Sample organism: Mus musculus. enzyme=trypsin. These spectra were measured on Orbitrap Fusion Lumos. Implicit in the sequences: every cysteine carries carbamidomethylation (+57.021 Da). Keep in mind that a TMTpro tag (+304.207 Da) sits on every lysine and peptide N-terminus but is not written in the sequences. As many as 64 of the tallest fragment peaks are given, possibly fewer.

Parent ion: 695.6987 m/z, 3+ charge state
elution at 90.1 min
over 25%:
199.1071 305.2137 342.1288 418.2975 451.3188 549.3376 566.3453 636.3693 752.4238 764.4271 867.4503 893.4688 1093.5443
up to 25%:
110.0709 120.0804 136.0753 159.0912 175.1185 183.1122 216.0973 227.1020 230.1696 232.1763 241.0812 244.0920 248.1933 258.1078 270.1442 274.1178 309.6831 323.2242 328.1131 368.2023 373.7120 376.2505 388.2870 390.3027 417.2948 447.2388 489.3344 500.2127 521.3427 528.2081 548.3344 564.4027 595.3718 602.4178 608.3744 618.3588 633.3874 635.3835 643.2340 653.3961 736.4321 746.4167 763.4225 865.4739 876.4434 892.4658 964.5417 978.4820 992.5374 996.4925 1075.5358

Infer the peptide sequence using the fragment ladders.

The precursor m/z of 695.6987 at charge 3+ translates to a neutral mass of 2084.074 Da.

y ladder, starting at 19.018 for water plus a proton, read from the C-terminus:
y1 451.3188: +432.3010 = K(+304.21)
y2 566.3453: +115.0265 = D
y3 752.4238: +186.0785 = W
y4 867.4503: +115.0265 = D
y5 996.4925: +129.0422 = E
y6 1093.5443: +97.0518 = P
From the last y ion to the whole peptide (MH+): 991.54 = a gap (residues unknown)

The b ions, taken from the N-terminus, build up from a proton (1.007):
b1 418.2975: +417.2902 = L/I with the terminal +304.21
b2 549.3376: +131.0401 = M
b3 636.3693: +87.0317 = S
b4 764.4271: +128.0578 = Q
b5 893.4688: +129.0417 = E
b6 992.5374: +99.0686 = V

The matching sequence is LMSQEVPEDWDK, which has a calculated mass of 2084.075 Da. Note that the steps do not separate L from I.

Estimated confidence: 0.99
Fragment matches: 159.0912 = W immonium | 199.1071 = int PE-28 | 216.0973 = int SQ | 227.1020 = int PE | 258.1078 = int QE | 305.2137 = cleaved tag | 342.1288 = int PED | 368.2023 = y3-17^2 | 390.3027 = a1 | 418.2975 = b1 | 451.3188 = y1 | 521.3427 = a2 | 528.2081 = int PEDW | 548.3344 = y2-18 | 549.3376 = b2 | 566.3453 = y2 | 608.3744 = a3 | 618.3588 = b3-18 | 636.3693 = b3 | 643.2340 = int PEDWD | 736.4321 = a4 | 746.4167 = b4-18 | 752.4238 = y3 | 764.4271 = b4 | 865.4739 = a5 | 867.4503 = y4 | 876.4434 = b5-17 | 893.4688 = b5 | 964.5417 = a6 | 978.4820 = y5-18 | 992.5374 = b6 | 996.4925 = y5 | 1075.5358 = y6-18 | 1093.5443 = y6